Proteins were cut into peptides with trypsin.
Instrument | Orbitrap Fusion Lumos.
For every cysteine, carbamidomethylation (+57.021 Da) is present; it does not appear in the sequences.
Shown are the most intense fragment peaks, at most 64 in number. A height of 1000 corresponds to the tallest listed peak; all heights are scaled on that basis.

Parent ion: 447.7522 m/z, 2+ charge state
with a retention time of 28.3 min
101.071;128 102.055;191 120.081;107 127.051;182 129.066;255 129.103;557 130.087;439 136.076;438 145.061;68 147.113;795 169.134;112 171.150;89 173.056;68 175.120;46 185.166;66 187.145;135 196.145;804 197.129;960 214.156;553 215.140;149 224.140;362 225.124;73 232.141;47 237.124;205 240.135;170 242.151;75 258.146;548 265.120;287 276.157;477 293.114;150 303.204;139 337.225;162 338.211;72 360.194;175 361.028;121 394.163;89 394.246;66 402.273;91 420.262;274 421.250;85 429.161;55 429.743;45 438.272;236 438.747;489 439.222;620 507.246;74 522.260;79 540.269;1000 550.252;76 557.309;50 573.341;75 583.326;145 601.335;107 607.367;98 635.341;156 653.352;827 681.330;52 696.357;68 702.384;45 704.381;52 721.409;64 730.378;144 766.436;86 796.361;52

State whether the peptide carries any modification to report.
No, none.

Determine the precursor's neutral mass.
By the relation M = (m/z − 1.00728) × 2, M is 893.490 Da.

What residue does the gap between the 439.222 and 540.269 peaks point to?
Difference 101.047, in line with threonine (T) (residue mass 101.048).

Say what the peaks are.
- 147.113: y1
- 276.157: y2
- 439.222: y3
- 540.269: y4
- 653.352: y5
- 766.436: y6
- 242.151: b2
- 129.103: y1-H2O
- 130.087: y1-NH3
- 258.146: y2-H2O
- 522.260: y4-H2O
- 635.341: y5-H2O
- 224.140: b2-H2O
- 225.124: b2-NH3
- 337.225: b3-H2O
- 338.211: b3-NH3
- 438.272: b4-H2O
- 601.335: b5-H2O
- 730.378: b6-H2O
- 101.071: a1
- 214.156: a2
- 438.747: prec-H2O²⁺
- 187.145: internal LT-CO
- 197.129: internal LT-H2O
- 215.140: internal LT
- 237.124: internal TY-CO
- 265.120: internal TY
- 293.114: internal YE
- 394.163: internal TYE
- 507.246: internal LTYE
- 102.055: imm E
- 136.076: imm Y

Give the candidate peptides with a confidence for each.
#1 QILTYEK, probability 99%

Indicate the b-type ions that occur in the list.
b2.

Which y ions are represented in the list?
y1, y2, y3, y4, y5 and y6.

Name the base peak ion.
The ion observed at m/z 540.269 is y4. It represents the last 4 residues (TYEK), charge 1+.

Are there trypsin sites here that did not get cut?
Missed cleavages: none.